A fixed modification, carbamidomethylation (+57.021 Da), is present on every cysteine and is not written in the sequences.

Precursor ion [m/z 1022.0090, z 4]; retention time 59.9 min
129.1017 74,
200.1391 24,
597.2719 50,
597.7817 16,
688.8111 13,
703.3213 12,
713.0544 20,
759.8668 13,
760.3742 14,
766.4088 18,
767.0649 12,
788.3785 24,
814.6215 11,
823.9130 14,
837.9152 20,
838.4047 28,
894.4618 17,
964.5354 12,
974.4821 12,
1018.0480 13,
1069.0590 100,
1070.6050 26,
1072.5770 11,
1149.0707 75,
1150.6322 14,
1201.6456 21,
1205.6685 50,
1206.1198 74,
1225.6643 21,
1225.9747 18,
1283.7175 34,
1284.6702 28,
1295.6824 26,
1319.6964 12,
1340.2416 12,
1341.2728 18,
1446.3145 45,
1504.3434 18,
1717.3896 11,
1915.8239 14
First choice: KAPDAGGCLHADPDLGVLCPTGCQLQEALLQQERPIR selected as M+1 (confidence 0.60)
Neutral mass: 4084.007 Da (M+1 peak)
Fragment assignments: 200.1391 b2+; 597.2719 b12++; 703.3213 b14++; 713.0544 y18+++; 759.8668 b15++; 760.3742 b15++ isotope; 766.4088 y19+++; 788.3785 b16++; 837.9152 b17++; 894.4618 b18++; 974.4821 b19++; 1069.0590 y18++; 1149.0707 y19++; 1340.2416 y23++

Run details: The sample was taken from Homo sapiens. The peptides come from proteins digested with trypsin. Fragmented by HCD.